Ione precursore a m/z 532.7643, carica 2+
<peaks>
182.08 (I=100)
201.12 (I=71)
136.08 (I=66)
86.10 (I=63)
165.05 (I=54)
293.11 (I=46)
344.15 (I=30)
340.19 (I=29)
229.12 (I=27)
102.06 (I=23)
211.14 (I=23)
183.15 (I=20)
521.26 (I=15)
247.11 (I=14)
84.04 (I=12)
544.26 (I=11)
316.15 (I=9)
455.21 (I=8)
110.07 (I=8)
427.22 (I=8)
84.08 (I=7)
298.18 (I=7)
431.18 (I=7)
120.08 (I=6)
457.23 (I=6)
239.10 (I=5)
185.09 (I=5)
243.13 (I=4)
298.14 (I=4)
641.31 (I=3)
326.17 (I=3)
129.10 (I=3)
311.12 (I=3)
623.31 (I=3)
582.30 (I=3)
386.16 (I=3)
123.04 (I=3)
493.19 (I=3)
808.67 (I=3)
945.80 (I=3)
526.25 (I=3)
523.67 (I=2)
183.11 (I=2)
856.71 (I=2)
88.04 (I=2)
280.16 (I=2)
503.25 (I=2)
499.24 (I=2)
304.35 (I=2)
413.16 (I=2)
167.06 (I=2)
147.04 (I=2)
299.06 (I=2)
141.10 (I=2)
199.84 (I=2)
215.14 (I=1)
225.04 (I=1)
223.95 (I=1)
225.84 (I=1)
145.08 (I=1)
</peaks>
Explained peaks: 182.08 y1 | 311.12 y2 | 521.26 y4 | 229.12 b2 | 344.15 b3 | 457.23 b4 | 544.26 b5 | 293.11 y2-18 | 503.25 y4-18 | 526.25 b5-18 | 623.31 b6-18 | 88.04 a1 | 201.12 a2 | 316.15 a3 | 183.15 int. PL-28 | 185.09 int. SP | 211.14 int. PL | 215.14 int. LE-28 | 243.13 int. LE | 298.18 int. LSP | 340.19 int. PLE | 427.22 int. SPLE | 84.04 imm E-18 | 86.10 imm L/I | 102.06 imm E | 136.08 imm Y
Putative IDs:
#1 DLDLSPLEY, probability 0.99
Elemental formula: C48H73N9O18
Error: +6.3 ppm
Explained intensity: 78%
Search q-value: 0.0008
Protein match: ATP-binding cassette sub-family F member 2 (ABCF2, Q9UG63)
Neutral mass: 1063.514 Da

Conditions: The sample analysed here came from Homo sapiens. Sample details: extract: MHC class I immunoprecipitated peptides. Which protease was used? None; the peptides were measured undigested. Mass spectrometer used: orbitrap.